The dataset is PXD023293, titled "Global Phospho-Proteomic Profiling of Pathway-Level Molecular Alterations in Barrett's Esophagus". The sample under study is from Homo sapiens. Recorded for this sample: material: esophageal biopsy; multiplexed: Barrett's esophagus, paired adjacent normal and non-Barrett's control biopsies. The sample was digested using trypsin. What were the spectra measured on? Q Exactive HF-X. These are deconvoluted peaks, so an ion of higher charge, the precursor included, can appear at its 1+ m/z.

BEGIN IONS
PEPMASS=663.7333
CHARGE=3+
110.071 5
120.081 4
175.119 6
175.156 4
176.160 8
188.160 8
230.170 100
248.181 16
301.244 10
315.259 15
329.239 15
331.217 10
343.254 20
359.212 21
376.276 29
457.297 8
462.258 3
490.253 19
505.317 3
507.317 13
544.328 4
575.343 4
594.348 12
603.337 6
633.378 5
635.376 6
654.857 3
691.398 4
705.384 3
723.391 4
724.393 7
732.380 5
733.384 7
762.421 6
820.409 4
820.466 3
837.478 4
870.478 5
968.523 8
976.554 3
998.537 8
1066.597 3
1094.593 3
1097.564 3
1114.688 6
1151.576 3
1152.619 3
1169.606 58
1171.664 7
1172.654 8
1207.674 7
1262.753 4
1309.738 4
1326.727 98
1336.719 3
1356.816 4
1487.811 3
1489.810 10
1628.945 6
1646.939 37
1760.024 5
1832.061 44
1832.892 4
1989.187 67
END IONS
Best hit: [+229.1629]-LPSK[+229.1629]ETIEQEK[+229.1629] (99%)
Molecular formula: C80[13C]12H156N17[15N]3O27 | Cleavages seen: 7 of 10 | Species: Homo sapiens | Measured neutral mass: 1988.178 Da | Residues whose order the peaks leave open: P2-E5
Fragment ions: 230.170 = whole tag, 1989.187 = precursor, 1646.939 = y10, 376.276 = y1, 343.254 = b1, 315.259 = a1, 1114.688 = b6, 762.421 = y4, 633.378 = y3, 1356.816 = b8, 505.317 = y2, 976.554 = y6